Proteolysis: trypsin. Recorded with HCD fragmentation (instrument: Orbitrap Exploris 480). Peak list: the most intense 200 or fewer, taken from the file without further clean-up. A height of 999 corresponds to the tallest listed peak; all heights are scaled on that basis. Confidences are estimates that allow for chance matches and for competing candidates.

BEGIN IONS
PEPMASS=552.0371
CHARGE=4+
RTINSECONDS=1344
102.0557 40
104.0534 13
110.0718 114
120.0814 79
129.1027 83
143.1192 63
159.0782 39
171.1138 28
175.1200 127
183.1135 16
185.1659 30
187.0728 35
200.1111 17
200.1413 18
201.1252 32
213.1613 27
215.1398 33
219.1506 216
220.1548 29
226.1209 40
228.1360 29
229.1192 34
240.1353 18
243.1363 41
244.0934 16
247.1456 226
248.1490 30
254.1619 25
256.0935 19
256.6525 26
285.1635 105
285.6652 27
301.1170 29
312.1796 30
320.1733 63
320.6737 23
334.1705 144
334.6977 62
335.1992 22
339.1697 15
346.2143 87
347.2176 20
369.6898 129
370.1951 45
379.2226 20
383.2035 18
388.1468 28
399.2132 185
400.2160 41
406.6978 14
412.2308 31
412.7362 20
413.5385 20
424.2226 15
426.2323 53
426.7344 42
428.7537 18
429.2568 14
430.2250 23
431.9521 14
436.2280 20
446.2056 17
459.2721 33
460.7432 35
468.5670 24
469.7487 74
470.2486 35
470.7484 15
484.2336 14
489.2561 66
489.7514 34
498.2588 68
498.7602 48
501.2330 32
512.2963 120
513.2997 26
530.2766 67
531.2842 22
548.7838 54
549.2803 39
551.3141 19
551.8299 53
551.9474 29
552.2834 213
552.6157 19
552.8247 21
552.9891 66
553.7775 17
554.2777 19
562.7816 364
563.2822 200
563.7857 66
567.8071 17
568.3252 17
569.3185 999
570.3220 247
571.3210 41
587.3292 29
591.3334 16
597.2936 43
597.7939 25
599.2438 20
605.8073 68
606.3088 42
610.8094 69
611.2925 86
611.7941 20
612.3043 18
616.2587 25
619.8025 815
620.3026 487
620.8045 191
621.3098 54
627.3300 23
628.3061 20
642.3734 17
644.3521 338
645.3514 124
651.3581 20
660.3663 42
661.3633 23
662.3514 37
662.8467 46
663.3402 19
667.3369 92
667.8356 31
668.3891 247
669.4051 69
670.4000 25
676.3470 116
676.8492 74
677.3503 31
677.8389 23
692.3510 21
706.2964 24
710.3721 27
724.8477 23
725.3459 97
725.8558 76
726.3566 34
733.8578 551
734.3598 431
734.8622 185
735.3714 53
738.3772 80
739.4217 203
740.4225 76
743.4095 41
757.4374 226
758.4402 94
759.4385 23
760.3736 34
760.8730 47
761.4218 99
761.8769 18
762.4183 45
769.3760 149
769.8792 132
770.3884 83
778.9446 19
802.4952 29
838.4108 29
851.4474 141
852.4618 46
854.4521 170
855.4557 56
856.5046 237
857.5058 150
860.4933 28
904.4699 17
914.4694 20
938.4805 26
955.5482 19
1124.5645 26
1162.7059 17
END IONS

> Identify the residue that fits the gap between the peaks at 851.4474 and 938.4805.
The match is serine (S): gap 87.0331, residue mass 87.0320.

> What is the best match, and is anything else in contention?
RPEFHALSGENLDAVGLSHR
Probability correct: 99%
Runners-up: none

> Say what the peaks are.
175.1200 [y1 +R], 312.1796 [y2 +H], 399.2132 [y3 +S], 200.1111 [y3++], 512.2963 [y4 +L], 256.6525 [y4++], 569.3185 [y5 +G], 285.1635 [y5++], 668.3891 [y6 +V], 334.6977 [y6++], 739.4217 [y7 +A], 247.1456 [y7+++], 854.4521 [y8 +D], 605.8073 [y11++ +ENL], 677.8389 [y13++ +SG], 254.1619 [b2 +RP], 383.2035 [b3 +E], 530.2766 [b4 +F], 667.3369 [b5 +H], 334.1705 [b5++], 738.3772 [b6 +A], 369.6898 [b6++], 851.4474 [b7 +L], 426.2323 [b7++], 938.4805 [b8 +S], 469.7487 [b8++], 498.2588 [b9++ +G], 1124.5645 [b10 +E], 562.7816 [b10++], 619.8025 [b11++ +N], 413.5385 [b11+++], 676.3470 [b12++ +L], 733.8578 [b13++ +D], 769.3760 [b14++ +A], 651.3581 [y6-NH3], 597.2936 [y11-NH3++], 460.7432 [b8-H2O++], 489.2561 [b9-H2O++], 489.7514 [b9-NH3++], 553.7775 [b10-H2O++], 611.2925 [b11-NH3++], 724.8477 [b13-H2O++], 725.3459 [b13-NH3++], 760.3736 [b14-H2O++], 760.8730 [b14-NH3++], 838.4108 [b16-H2O++], 710.3721 [a6], 143.1192 [int. AV-CO], 159.0782 [int. GE-CO], 171.1138 [int. AV], 183.1135 [int. LS-H2O], 187.0728 [int. GE], 200.1413 [int. NL-CO], 201.1252 [int. LS], 228.1360 [int. NL], 229.1192 [int. LD], 244.0934 [int. EN], 301.1170 [int. GEN], 388.1468 [int. SGEN], 102.0557 [imm. E], 110.0718 [imm. H], 120.0814 [imm. F], 285.6652 [y5++ iso1], 335.1992 [y6++ iso1], 370.1951 [b6++ iso1], 400.2160 [y3 iso1], 426.7344 [b7++ iso1], 470.2486 [b8++ iso1], 470.7484 [b8++ iso2], 498.7602 [b9++ iso1], 513.2997 [y4 iso1], 531.2842 [b4 iso1], 554.2777 [b10-H2O++ iso1], 563.2822 [b10++ iso1], 563.7857 [b10++ iso2], 570.3220 [y5 iso1], 571.3210 [y5 iso2], 597.7939 [y11-NH3++ iso1], 606.3088 [y11++ iso1], 611.7941 [b11-NH3++ iso1], 620.3026 [b11++ iso1], 620.8045 [b11++ iso2], 621.3098 [b11++ iso3], 676.8492 [b12++ iso1], 677.3503 [b12++ iso2], 734.3598 [b13++ iso1], 734.8622 [b13++ iso2], 740.4225 [y7 iso1], 769.8792 [b14++ iso1], 855.4557 [y8 iso1]
Looks chimeric with: FVVLGQGQVR (2+, m/z 551.82): 346.2143 [b3], 459.2721 [y4], 587.3292 [y5], 644.3521 [y6], 757.4374 [y7], 856.5046 [y8]